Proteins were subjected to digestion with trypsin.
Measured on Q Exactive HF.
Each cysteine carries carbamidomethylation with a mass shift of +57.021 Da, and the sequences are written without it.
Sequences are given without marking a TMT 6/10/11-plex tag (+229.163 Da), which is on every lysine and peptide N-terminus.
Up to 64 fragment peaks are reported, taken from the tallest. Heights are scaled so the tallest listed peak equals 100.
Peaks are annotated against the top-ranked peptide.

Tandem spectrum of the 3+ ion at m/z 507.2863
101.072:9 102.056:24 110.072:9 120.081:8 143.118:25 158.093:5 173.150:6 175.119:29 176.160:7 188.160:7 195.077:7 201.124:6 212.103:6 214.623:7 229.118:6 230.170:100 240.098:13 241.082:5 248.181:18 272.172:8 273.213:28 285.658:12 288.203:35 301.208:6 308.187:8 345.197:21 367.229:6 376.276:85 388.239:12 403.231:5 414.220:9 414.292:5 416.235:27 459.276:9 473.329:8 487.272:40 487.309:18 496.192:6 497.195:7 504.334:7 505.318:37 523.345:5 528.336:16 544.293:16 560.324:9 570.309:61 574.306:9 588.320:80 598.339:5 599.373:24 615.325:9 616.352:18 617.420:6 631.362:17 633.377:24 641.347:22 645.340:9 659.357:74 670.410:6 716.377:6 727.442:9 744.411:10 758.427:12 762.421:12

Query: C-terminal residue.
Lysine, K.

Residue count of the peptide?
A total of 10 residues.

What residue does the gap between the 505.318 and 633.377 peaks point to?
The difference is 128.059, which corresponds to glutamine (Q), residue mass 128.059.

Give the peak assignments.
y1 = 376.28, y2 = 505.32, y3 = 633.38, y4 = 762.42, b1 = 345.20, b2 = 416.24, b3 = 487.27, b4 = 588.32, b5 = 659.36, b6 = 758.43, y2-H2O = 487.31, y3-NH3 = 616.35, y3-H2O²⁺ = 308.19, y4-H2O = 744.41, y8-NH3²⁺ = 544.29, b4-H2O = 570.31, b5-H2O = 641.35, a2 = 388.24, a3 = 459.28, a4 = 560.32, a5 = 631.36, VE-CO internal = 201.12, VE internal = 229.12, immonium Q = 101.07, immonium E = 102.06, whole tag = 230.17

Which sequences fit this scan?
DAATAVEQEK
Match confidence: secure

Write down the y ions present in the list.
y1, y2, y3 and y4.

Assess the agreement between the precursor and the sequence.
A theoretical m/z of 507.2838 puts the error at +5.0 ppm.

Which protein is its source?
BAG family molecular chaperone regulator 2 (Bag2, Q91YN9), residues 44 to 53.